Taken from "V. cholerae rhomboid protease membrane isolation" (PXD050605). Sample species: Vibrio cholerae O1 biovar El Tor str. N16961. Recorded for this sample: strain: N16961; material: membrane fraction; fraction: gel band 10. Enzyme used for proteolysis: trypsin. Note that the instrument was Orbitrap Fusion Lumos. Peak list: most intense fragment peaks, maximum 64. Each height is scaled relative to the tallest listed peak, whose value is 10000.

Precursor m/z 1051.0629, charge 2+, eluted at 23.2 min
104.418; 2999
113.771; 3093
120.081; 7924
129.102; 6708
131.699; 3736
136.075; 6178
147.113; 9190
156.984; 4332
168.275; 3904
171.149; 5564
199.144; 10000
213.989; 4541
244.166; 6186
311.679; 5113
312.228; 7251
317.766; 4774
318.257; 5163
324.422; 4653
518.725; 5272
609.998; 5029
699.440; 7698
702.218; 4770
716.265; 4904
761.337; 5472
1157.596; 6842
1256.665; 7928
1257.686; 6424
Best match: VVLMSDTVVLDESQLDLPK
Confidence: 0.90
Elemental formula: C92H157N21O32S
Precursor mass error: +4.2 ppm
Explained intensity: 38%
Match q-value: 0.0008
Protein's organism: Vibrio cholerae
Measured neutral mass: 2100.111 Da
Ions assigned: y1-18 = 129.102 | y1 = 147.113 | a2 = 171.149 | b2 = 199.144 | y2 = 244.166 | b3 = 312.228 | y10 = 1157.596 | y11 = 1256.665